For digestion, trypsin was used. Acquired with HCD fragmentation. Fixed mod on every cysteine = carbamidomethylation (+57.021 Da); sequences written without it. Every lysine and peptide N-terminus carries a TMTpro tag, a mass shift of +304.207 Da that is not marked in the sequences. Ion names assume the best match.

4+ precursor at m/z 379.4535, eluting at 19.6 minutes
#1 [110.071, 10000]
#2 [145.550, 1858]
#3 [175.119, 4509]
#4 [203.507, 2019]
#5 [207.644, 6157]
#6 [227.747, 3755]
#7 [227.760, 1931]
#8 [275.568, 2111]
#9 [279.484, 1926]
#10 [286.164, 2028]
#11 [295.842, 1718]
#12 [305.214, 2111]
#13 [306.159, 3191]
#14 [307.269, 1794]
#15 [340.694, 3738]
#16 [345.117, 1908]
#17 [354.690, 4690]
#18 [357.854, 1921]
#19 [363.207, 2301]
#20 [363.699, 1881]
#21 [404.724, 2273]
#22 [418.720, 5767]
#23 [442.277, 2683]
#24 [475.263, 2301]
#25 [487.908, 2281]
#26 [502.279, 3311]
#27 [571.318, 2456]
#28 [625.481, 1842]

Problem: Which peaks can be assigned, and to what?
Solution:
ion	m/z
imm H	110.071
y1	175.119
b4³⁺	279.484
b2²⁺	286.164
intact tag	305.214
y2	306.159
b3²⁺	354.690
b4²⁺	418.720
b1	442.277
b5²⁺	475.263
y4-CH4SO	502.279
b2	571.318

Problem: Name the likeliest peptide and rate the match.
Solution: HEHQLM(+15.99)LMR (confidence 90%); HEHQLMLM(+15.99)R (confidence 10%)

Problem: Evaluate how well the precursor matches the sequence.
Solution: Using the theoretical m/z of 379.4527, one obtains an error of +2.0 ppm.